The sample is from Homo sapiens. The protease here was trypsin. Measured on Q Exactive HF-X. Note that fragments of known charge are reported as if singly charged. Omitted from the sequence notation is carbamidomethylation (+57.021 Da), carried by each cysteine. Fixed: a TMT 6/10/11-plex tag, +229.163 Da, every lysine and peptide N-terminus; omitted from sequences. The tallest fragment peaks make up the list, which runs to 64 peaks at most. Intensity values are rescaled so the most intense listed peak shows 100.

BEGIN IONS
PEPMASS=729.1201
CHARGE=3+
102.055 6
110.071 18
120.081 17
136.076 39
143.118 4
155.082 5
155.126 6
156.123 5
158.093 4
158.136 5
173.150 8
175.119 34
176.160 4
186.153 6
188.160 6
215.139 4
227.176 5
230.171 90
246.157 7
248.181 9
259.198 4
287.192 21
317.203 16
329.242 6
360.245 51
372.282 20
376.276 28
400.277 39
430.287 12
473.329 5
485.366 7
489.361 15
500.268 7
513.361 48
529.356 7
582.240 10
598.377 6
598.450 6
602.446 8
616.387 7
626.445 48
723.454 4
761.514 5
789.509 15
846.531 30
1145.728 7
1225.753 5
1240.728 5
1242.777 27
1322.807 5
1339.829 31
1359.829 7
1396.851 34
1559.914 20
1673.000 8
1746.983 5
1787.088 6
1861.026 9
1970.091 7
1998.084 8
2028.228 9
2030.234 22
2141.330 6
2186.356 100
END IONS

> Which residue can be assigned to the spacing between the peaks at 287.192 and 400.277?
The difference is 113.085, which corresponds to leucine or isoleucine (L/I), residue mass 113.084.

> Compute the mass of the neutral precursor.
Computed: 2184.338 Da. Method: (m/z − 1.00728) × 3.

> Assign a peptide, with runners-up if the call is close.
GILLYGPPGTGKTLIAR (confidence 99%)

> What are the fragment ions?
175.12 y1, 246.16 y2, 1145.73 y9, 1242.78 y10, 1339.83 y11, 1396.85 y12, 1559.91 y13, 1673.00 y14, 287.19 b1, 400.28 b2, 513.36 b3, 626.45 b4, 789.51 b5, 846.53 b6, 158.09 y1-NH3, 1225.75 y10-NH3, 1322.81 y11-NH3, 259.20 a1, 372.28 a2, 485.37 a3, 598.45 a4, 761.51 a5, 723.45 precursor-NH3+++, 155.08 internal GP, 215.14 internal TL, 227.18 internal IL, 136.08 immonium Y, 230.17 whole tag

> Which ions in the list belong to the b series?
b1, b2, b3, b4, b5 and b6.

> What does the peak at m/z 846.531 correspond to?
That's b6 at m/z 846.531, in other words the first 6 residues (GILLYG), charge 1+.

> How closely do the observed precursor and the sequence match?
That is an error of -0.7 ppm, since the calculated m/z is 729.1206.